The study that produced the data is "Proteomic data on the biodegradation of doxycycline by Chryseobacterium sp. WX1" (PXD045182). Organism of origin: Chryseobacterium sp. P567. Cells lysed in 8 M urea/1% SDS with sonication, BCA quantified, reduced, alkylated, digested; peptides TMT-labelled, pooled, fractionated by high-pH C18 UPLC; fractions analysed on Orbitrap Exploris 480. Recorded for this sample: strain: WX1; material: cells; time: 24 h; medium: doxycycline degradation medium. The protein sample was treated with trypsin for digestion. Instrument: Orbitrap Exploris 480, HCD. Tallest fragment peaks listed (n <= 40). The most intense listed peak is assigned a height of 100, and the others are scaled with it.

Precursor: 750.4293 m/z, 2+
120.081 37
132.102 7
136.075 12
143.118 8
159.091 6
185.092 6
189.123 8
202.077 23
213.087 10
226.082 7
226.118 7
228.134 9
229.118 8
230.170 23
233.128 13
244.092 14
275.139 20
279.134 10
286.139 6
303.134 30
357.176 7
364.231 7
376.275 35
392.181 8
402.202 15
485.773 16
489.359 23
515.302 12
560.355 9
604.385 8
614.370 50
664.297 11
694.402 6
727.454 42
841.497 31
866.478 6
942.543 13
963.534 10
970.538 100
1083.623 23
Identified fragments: 970.538 -> b7 | 614.370 -> b4 | 727.454 -> b5 | 841.497 -> b6 | 1083.623 -> b8 | 230.170 -> whole tag | 244.092 -> internal NE | 942.543 -> a7 | 515.302 -> b3 | 228.134 -> internal LN | 229.118 -> internal ID | 189.123 -> y2 | 357.176 -> internal LNE | 132.102 -> y1 | 226.082 -> internal NE-H2O | 286.139 -> y3-H2O
Peptide: (tmt)-PSTVLNEIIDGI - confident, 99%
Modified residues: a TMT 6/10/11-plex tag on the N-terminus | Monoisotopic mass: 1498.8446 Da | Precursor mass error: -0.3 ppm | Share of listed intensity explained: 52% | Cleavages seen: 8 of 11 | Residues the ladder does not order: P1-T3, I9-D10